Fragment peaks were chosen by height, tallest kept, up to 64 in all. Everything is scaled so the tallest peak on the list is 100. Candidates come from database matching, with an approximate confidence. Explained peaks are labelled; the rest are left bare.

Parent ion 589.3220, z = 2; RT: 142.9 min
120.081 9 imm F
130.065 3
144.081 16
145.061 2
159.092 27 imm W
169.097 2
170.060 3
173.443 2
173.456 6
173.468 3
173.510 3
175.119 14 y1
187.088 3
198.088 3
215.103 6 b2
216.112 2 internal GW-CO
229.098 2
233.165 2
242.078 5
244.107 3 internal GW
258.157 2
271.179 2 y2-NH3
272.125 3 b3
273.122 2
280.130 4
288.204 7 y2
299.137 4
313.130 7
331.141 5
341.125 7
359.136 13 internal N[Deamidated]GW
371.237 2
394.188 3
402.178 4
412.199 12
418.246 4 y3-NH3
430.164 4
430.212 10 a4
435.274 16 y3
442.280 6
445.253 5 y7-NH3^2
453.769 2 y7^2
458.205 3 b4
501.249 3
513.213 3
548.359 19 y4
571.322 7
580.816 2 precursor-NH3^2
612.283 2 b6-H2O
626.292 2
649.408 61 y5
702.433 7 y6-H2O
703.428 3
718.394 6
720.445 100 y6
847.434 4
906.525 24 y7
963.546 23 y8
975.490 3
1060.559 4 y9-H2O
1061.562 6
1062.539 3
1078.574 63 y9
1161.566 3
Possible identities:
1. VN[Deamidated]GWATLFLR (confidence 99%)
Mods: deamidation on N2
Formula: C56H84N14O14
Theoretical neutral mass: 1176.6291 Da
Precursor mass error: +0.3 ppm
Intensity explained: 73%
Bonds covered: 9 of 9
Species: Homo sapiens
Measured neutral mass: 1176.629 Da
Residues the ladder does not order: none

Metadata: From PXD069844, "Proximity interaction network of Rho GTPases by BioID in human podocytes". The analysed material came from Homo sapiens. The sample: material: immortalized podocytes, streptavidin pulldown; treatment: BioID bait Rac1; genotype: wild type. The peptides come from proteins digested with trypsin. Instrument = Orbitrap Fusion.